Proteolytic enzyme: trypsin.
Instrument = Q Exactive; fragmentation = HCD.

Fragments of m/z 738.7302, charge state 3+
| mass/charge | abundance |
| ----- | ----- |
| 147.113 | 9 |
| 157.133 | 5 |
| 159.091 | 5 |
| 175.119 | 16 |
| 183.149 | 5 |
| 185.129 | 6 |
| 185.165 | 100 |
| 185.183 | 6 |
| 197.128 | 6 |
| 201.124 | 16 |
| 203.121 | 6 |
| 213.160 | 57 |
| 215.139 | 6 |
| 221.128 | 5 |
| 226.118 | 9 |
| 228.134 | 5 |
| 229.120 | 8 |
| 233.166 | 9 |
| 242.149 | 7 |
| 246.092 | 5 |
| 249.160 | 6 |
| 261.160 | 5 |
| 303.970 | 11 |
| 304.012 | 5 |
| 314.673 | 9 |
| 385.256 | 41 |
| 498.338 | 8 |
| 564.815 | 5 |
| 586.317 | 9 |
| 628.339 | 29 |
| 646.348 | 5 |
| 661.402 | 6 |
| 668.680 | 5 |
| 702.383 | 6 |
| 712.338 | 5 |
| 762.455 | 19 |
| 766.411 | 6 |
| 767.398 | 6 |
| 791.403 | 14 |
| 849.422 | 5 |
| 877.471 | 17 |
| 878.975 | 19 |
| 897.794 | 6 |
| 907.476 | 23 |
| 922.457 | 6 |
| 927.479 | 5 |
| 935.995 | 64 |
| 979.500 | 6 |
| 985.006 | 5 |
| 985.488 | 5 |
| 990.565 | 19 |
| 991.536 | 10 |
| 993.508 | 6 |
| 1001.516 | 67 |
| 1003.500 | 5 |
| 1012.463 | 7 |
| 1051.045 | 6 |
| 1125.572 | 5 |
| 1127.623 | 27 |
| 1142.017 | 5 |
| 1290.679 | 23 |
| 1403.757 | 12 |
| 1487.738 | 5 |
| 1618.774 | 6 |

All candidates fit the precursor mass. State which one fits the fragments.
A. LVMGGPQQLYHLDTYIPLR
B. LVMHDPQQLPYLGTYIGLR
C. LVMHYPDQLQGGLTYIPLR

A, sequence LVMGGPQQLYHLDTYIPLR.

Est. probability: 0.99
Assignments: 175.119 (y1), 385.256 (y3), 498.338 (y4), 661.402 (y5), 762.455 (y6), 877.471 (y7), 990.565 (y8), 1127.623 (y9), 1290.679 (y10), 1403.757 (y11), 702.383 (y11++), 766.411 (y12++), 878.975 (y14++), 907.476 (y15++), 935.995 (y16++), 1001.516 (y17++), 1051.045 (y18++), 213.160 (b2), 927.479 (y16-NH3++), 185.165 (a2), 201.124 (int. LD-CO), 226.118 (int. PQ), 229.120 (int. LD), 242.149 (int. QL), 246.092 (int. MGG)